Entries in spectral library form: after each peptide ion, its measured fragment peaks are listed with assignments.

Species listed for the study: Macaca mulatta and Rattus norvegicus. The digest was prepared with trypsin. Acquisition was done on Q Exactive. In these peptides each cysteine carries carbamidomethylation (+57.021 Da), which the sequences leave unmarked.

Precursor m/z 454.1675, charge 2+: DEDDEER
66.3501=30%
70.0656=52%
84.0444=27% "Imm-E-H2O"
84.0809=76%
88.0393=22% "a(1)"
97.0285=6%
97.9535=5%
100.0753=8%
102.0548=23% "Imm-E"
110.0709=32%
112.0501=28%
112.0866=21% "Imm-R-NH3"
115.0861=6%
123.6369=5%
129.1017=49%
131.0807=7%
136.0609=5%
145.0974=6%
147.1114=8%
152.0557=32%
159.0754=8%
165.1007=19%
171.0752=7%
175.1181=62% "y(1)"
177.0859=18%
181.0608=36%
193.0956=19%
199.0704=28%
217.0804=100% "a(2)"
224.1034=6%
227.0645=6% "b(2)-H2O"
245.0749=19% "b(2)"
274.1286=7%
292.1356=6%
304.1595=28% "y(2)"
305.0623=7%
318.6629=26%
327.6667=7%
338.1812=6%
357.2233=76%
360.9106=8%
367.6501=32%
378.9217=11%
379.1690=8%
383.6509=7%
396.6566=7%
402.2122=7%
404.6731=9%
405.6660=28%
430.2376=54%
433.2009=22% "y(3)"
499.2585=11%
514.3051=7%
548.2258=21% "y(4)"
636.3118=24%
663.2534=65% "y(5)"
797.8444=7%
Estimated confidence: very high, 99%

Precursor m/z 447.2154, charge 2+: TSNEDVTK
70.0658=14%
72.0814=47% "Imm-V"
73.0475=9%
74.0606=100% "a(1)"
84.0448=30% "Imm-E-H2O"
84.0813=56% "Imm-K-NH3"
86.0969=16%
87.0558=16% "Imm-N"
91.0579=11%
98.0602=6%
102.0552=11% "Imm-E"
104.0531=18%
110.0714=8%
112.0869=6%
116.0708=19%
129.1023=86% "y(1)-H2O"
130.0861=21% "y(1)-NH3"
136.0752=5%
143.0813=24%
145.0603=5%
147.1127=45% "y(1)"
149.0230=6%
159.0913=7%
159.1127=6%
161.0919=69% "a(2)"
167.0551=8%
171.0766=9% "b(2)-H2O"
175.1184=9%
186.1228=10%
187.1077=5%
189.0865=33% "b(2)"
201.1216=4% "internal VT"
202.0821=6% "internal SN"
204.1341=9%
218.1492=5%
230.1484=9% "y(2)-H2O"
232.1395=3%
244.0923=11% "internal NE"
248.1601=31% "y(2)"
258.1444=5%
261.1552=13%
284.1025=8%
301.1282=10%
343.0154=8%
347.2287=14% "y(3)"
356.1539=7%
359.0280=11%
359.1178=13% "internal NED"
361.0257=55%
416.1958=6%
430.2005=8%
437.7133=5%
458.1860=7% "internal NEDV"
462.2578=14% "y(4)"
546.2876=3%
573.2872=5% "y(5)-H2O"
591.2969=15% "y(5)"
593.2573=5%
634.2960=11%
688.3116=6% "y(6)-NH3"
705.3417=39% "y(6)"
708.2903=12%
792.3722=21% "y(7)"
796.3213=5%
Estimated confidence: very high, 99%